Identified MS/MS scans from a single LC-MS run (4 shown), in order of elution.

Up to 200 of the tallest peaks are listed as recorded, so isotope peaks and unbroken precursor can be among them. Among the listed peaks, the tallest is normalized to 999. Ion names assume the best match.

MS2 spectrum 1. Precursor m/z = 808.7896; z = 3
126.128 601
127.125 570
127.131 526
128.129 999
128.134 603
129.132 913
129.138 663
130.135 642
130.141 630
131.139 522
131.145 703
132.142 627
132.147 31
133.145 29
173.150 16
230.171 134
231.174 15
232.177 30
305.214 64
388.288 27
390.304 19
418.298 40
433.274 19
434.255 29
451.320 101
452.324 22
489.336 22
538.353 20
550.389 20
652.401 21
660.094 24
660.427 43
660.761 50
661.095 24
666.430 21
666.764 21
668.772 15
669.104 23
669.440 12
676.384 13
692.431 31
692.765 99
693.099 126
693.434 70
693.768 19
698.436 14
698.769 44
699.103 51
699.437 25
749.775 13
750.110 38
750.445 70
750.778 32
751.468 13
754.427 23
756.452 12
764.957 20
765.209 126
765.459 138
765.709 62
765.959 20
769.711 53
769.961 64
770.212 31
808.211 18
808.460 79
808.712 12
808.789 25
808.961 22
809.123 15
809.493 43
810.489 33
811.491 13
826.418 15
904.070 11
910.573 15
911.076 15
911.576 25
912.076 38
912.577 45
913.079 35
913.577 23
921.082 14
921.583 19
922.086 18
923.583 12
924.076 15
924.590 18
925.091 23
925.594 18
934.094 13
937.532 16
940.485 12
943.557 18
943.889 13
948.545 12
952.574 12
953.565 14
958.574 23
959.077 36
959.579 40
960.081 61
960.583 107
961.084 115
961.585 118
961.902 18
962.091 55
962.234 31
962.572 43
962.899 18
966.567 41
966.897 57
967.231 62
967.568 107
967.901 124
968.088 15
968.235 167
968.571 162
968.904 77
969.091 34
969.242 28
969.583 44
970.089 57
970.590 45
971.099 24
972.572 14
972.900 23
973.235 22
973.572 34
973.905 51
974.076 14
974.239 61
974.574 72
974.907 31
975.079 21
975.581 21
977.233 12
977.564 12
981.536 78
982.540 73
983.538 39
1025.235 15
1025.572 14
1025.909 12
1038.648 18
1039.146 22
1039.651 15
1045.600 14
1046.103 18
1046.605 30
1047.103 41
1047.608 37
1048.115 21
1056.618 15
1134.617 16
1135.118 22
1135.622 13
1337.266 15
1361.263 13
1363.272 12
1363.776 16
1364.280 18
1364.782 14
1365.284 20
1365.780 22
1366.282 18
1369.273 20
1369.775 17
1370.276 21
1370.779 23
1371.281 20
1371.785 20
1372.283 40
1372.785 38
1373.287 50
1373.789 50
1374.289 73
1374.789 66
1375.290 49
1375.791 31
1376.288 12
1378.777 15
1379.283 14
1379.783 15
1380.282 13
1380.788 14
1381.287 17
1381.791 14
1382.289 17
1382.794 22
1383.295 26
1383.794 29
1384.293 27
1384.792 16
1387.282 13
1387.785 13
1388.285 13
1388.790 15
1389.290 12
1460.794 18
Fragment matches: 451.320 is y1 | 538.353 is y2 | 754.427 is y4 | 940.485 is y6 | 418.298 is b1 | 489.336 is b2 | 652.401 is b3 | 751.468 is b4 | 937.532 is b6 | 390.304 is a1 | 808.789 is precursor+++ | 305.214 is cleaved tag | 126.128 is reporter ion | 127.125 is reporter ion | 127.131 is reporter ion | 128.129 is reporter ion | 128.134 is reporter ion | 129.132 is reporter ion | 129.138 is reporter ion | 130.135 is reporter ion | 130.141 is reporter ion | 131.139 is reporter ion | 131.145 is reporter ion | 132.142 is reporter ion | 132.147 is reporter ion | 133.145 is reporter ion | 452.324 is y1 13C | 809.123 is precursor+++ 13C
Call: (tmtpro)-IAYVADK(tmtpro)DADSESK(tmtpro)
Reliability: 90%
Alternative assignments: none found

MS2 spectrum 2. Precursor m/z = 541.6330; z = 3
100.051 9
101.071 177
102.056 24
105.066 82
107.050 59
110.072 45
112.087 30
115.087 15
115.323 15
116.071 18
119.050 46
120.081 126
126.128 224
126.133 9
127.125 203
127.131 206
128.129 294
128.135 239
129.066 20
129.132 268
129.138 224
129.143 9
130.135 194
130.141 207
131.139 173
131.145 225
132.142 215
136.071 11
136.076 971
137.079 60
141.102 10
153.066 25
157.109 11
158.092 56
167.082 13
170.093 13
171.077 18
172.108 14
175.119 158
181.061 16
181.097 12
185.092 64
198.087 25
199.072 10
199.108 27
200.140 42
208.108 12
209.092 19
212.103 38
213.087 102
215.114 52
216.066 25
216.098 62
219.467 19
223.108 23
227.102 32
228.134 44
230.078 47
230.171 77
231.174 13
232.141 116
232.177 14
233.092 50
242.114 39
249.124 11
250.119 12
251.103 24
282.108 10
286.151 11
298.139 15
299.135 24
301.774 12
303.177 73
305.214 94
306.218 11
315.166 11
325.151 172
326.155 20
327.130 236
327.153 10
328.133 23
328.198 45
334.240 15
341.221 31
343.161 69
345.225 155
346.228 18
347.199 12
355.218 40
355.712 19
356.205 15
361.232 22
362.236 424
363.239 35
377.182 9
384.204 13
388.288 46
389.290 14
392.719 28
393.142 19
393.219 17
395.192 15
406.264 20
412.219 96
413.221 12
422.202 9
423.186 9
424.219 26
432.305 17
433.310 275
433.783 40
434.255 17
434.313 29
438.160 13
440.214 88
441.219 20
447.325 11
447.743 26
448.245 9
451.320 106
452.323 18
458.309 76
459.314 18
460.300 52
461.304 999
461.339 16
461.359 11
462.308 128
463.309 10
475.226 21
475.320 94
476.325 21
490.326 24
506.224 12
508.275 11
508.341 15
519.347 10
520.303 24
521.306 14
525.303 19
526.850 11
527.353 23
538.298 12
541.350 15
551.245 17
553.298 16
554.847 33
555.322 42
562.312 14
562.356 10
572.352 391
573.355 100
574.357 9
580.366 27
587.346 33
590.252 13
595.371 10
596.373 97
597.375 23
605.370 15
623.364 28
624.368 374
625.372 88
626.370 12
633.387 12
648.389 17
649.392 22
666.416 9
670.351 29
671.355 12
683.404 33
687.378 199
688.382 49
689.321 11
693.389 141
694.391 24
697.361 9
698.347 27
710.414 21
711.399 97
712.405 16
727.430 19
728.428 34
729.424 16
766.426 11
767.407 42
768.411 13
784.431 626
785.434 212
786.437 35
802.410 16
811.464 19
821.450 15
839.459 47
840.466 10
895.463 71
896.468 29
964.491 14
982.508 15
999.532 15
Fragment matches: 175.119 is y1 | 232.141 is y2 | 345.225 is y3 | 458.309 is y4 | 572.352 is y5 | 687.378 is y6 | 784.431 is y7 | 392.719 is y7++ | 362.236 is b1 | 461.304 is b2 | 624.368 is b3 | 711.399 is b4 | 839.459 is b5 | 157.109 is y1-H2O | 158.092 is y1-NH3 | 215.114 is y2-NH3 | 328.198 is y3-NH3 | 555.322 is y5-NH3 | 670.351 is y6-NH3 | 766.426 is y7-H2O | 767.407 is y7-NH3 | 384.204 is y7-NH3++ | 895.463 is y8-NH3 | 447.743 is y8-H2O++ | 693.389 is b4-H2O | 821.450 is b5-H2O | 334.240 is a1 | 433.310 is a2 | 596.373 is a3 | 683.404 is a4 | 811.464 is a5 | 185.092 is internal PD-CO | 198.087 is internal SQ-H2O | 200.140 is internal NI-CO | 213.087 is internal PD | 216.098 is internal SQ | 223.108 is internal YS-CO | 228.134 is internal NI | 230.078 is internal DN | 233.092 is internal YS-H2O | 251.103 is internal YS | 327.130 is internal PDN | 341.221 is internal NIL | 343.161 is internal DNI | 440.214 is internal PDNI | 553.298 is internal PDNIL | 101.071 is immonium Q | 112.087 is immonium R-NH3 | 136.076 is immonium Y | 305.214 is cleaved tag | 126.128 is reporter ion | 126.133 is reporter ion | 127.125 is reporter ion | 127.131 is reporter ion | 128.129 is reporter ion | 128.135 is reporter ion | 129.132 is reporter ion | 129.138 is reporter ion | 129.143 is reporter ion | 130.135 is reporter ion | 130.141 is reporter ion | 131.139 is reporter ion | 131.145 is reporter ion | 132.142 is reporter ion | 137.079 is immonium Y 13C | 306.218 is cleaved tag 13C | 328.133 is internal PDN 13C | 346.228 is y3 13C | 363.239 is b1 13C | 393.219 is y7++ 13C | 434.313 is a2 13C | 441.219 is internal PDNI 13C | 448.245 is y8-H2O++ 13C | 459.314 is y4 13C | 462.308 is b2 13C | 463.309 is b2 13C2 | 573.355 is y5 13C | 574.357 is y5 13C2 | 597.375 is a3 13C | 625.372 is b3 13C | 626.370 is b3 13C2 | 671.355 is y6-NH3 13C | 688.382 is y6 13C | 694.391 is b4-H2O 13C | 712.405 is b4 13C | 768.411 is y7-NH3 13C | 785.434 is y7 13C | 786.437 is y7 13C2 | 840.466 is b5 13C | 896.468 is y8-NH3 13C
Call: (tmtpro)-GVYSQPDNILGR
Reliability: 99%
Alternative assignments: none found

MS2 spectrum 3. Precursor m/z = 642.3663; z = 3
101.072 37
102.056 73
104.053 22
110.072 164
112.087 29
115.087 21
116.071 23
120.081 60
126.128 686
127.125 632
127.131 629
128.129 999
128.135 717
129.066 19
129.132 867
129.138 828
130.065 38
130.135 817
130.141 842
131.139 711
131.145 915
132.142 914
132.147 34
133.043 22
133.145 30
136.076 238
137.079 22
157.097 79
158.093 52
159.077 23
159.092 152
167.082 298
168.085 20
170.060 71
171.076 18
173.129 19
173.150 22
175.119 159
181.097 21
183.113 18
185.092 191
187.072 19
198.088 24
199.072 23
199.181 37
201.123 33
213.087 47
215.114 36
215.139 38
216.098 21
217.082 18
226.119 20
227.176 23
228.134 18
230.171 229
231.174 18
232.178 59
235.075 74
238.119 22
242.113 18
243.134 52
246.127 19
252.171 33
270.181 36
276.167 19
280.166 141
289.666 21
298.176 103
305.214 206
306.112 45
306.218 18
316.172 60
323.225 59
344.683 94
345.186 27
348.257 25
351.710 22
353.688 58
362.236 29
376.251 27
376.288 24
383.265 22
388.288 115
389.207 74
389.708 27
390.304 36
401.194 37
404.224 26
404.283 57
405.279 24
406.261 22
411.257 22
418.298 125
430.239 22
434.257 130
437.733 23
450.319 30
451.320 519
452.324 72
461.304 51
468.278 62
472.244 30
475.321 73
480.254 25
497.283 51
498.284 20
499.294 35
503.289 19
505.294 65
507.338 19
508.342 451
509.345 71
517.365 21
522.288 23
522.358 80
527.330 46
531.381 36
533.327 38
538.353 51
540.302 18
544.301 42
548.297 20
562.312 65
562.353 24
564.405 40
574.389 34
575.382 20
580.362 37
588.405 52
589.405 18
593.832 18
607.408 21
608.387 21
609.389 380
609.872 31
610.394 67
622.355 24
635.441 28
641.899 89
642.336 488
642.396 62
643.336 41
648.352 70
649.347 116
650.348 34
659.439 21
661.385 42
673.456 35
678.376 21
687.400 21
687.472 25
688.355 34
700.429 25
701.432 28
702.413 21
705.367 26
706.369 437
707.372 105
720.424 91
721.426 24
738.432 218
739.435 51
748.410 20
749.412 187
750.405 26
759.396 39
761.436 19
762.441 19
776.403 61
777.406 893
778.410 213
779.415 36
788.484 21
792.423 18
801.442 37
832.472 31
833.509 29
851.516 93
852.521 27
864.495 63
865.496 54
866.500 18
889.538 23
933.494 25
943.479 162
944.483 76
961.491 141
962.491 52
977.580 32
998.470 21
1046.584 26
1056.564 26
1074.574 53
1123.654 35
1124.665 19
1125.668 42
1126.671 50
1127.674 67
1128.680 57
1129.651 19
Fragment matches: 451.320 is y1 | 508.342 is y2 | 609.389 is y3 | 738.432 is y4 | 851.516 is y5 | 434.257 is b1 | 505.294 is b2 | 562.312 is b3 | 649.347 is b4 | 706.369 is b5 | 777.406 is b6 | 961.491 is b8 | 1074.574 is b9 | 720.424 is y4-H2O | 833.509 is y5-H2O | 544.301 is b3-H2O | 688.355 is b5-H2O | 759.396 is b6-H2O | 943.479 is b8-H2O | 1056.564 is b9-H2O | 406.261 is a1 | 678.376 is a5 | 749.412 is a6 | 933.494 is a8 | 1046.584 is a9 | 101.072 is internal AG-CO | 129.066 is internal AG | 157.097 is internal PS-CO | 159.077 is internal TG | 167.082 is internal PS-H2O | 173.129 is internal SL-CO | 183.113 is internal SL-H2O | 185.092 is internal PS | 198.088 is internal AGS-H2O | 199.181 is internal LL-CO | 201.123 is internal SL | 215.139 is internal LE-CO | 216.098 is internal AGS | 226.119 is internal GAP | 227.176 is internal LL | 243.134 is internal LE | 280.166 is internal PSL-H2O | 298.176 is internal PSL | 411.257 is internal PSLL | 540.302 is internal PSLLE | 102.056 is immonium E | 305.214 is cleaved tag | 126.128 is reporter ion | 127.125 is reporter ion | 127.131 is reporter ion | 128.129 is reporter ion | 128.135 is reporter ion | 129.132 is reporter ion | 129.138 is reporter ion | 130.135 is reporter ion | 130.141 is reporter ion | 131.139 is reporter ion | 131.145 is reporter ion | 132.142 is reporter ion | 132.147 is reporter ion | 133.145 is reporter ion | 168.085 is internal PS-H2O 13C | 306.218 is cleaved tag 13C | 452.324 is y1 13C | 509.345 is y2 13C | 610.394 is y3 13C | 650.348 is b4 13C | 707.372 is b5 13C | 721.426 is y4-H2O 13C | 739.435 is y4 13C | 778.410 is b6 13C | 779.415 is b6 13C2 | 852.521 is y5 13C | 944.483 is b8-H2O 13C | 962.491 is b8 13C
Call: (tmtpro)-EAGSGAPSLLETGK(tmtpro)
Reliability: 99%
Alternative assignments: none found

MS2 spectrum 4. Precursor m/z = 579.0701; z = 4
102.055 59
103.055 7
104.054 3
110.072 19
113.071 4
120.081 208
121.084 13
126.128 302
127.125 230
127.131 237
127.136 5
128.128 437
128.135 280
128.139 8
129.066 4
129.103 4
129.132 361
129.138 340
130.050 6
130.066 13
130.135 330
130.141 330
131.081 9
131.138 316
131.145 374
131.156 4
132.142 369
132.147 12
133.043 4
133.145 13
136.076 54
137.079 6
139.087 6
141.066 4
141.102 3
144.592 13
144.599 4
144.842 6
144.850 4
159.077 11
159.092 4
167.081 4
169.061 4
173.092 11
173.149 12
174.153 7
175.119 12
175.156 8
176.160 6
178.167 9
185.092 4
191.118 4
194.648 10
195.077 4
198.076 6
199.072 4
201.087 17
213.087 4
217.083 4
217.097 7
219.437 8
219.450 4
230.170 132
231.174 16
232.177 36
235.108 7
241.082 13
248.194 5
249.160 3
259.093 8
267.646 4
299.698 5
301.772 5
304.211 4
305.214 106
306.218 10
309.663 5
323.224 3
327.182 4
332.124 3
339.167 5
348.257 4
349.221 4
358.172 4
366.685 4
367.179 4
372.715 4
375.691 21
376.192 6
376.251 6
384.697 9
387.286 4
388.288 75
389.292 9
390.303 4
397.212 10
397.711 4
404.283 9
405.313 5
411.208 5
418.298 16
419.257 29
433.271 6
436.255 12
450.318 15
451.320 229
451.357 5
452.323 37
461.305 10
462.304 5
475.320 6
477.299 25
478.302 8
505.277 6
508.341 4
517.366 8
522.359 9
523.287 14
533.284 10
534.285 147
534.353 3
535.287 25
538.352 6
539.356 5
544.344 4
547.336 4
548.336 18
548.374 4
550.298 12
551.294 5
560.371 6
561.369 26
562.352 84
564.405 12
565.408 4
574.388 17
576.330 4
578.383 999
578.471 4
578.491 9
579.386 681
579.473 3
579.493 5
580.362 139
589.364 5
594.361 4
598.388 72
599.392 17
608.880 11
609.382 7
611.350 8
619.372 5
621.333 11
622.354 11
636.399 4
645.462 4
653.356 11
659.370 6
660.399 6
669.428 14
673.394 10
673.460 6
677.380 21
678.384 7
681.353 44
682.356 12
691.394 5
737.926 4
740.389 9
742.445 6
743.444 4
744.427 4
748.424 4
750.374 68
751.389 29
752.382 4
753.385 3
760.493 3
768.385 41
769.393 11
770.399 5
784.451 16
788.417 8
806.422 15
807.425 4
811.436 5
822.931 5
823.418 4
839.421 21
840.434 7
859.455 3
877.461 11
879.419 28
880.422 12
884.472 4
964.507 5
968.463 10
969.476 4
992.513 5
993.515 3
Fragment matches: 451.320 is y1 | 598.388 is y2 | 299.698 is y2++ | 669.428 is y3 | 784.451 is y4 | 608.880 is y5++ | 737.926 is y7++ | 419.257 is b1 | 534.285 is b2 | 681.353 is b3 | 768.385 is b4 | 839.421 is b5 | 968.463 is b6 | 750.374 is b4-H2O | 653.356 is a3 | 740.389 is a4 | 131.081 is internal SA-CO | 141.066 is internal SA-H2O | 159.077 is internal SA | 173.092 is internal AE-CO | 201.087 is internal AE | 217.097 is internal FS-H2O | 235.108 is internal FS | 241.082 is internal EE-H2O | 259.093 is internal EE | 544.344 is internal EK(tmtpro)-H2O | 548.336 is internal K(tmtpro)D | 562.352 is internal EK(tmtpro) | 619.372 is internal K(tmtpro)DA | 659.370 is internal EK(tmtpro)D-H2O | 677.380 is internal EK(tmtpro)D | 691.394 is internal EEK(tmtpro) | 806.422 is internal EEK(tmtpro)D | 102.055 is immonium E | 120.081 is immonium F | 305.214 is cleaved tag | 126.128 is reporter ion | 127.125 is reporter ion | 127.131 is reporter ion | 127.136 is reporter ion | 128.128 is reporter ion | 128.135 is reporter ion | 128.139 is reporter ion | 129.132 is reporter ion | 129.138 is reporter ion | 130.135 is reporter ion | 130.141 is reporter ion | 131.138 is reporter ion | 131.145 is reporter ion | 132.142 is reporter ion | 132.147 is reporter ion | 133.145 is reporter ion | 121.084 is immonium F 13C | 306.218 is cleaved tag 13C | 452.323 is y1 13C | 535.287 is b2 13C | 599.392 is y2 13C | 609.382 is y5++ 13C | 678.384 is internal EK(tmtpro)D 13C | 682.356 is b3 13C | 769.393 is b4 13C | 770.399 is b4 13C2 | 807.425 is internal EEK(tmtpro)D 13C
Call: (tmtpro)-NDFSAEEK(tmtpro)DAFK(tmtpro)
Reliability: 99%
Alternative assignments: none found

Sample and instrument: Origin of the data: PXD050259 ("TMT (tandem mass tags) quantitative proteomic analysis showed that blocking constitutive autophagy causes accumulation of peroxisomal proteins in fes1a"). Source species: Arabidopsis thaliana. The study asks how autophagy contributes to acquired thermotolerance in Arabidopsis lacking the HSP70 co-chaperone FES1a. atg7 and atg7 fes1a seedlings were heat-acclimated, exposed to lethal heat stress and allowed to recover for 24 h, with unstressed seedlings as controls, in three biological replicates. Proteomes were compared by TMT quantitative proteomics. The sample: material: seedlings; medium: MS solid medium. Proteolytic enzyme: trypsin. Instrument: Q Exactive HF (fragmentation by HCD).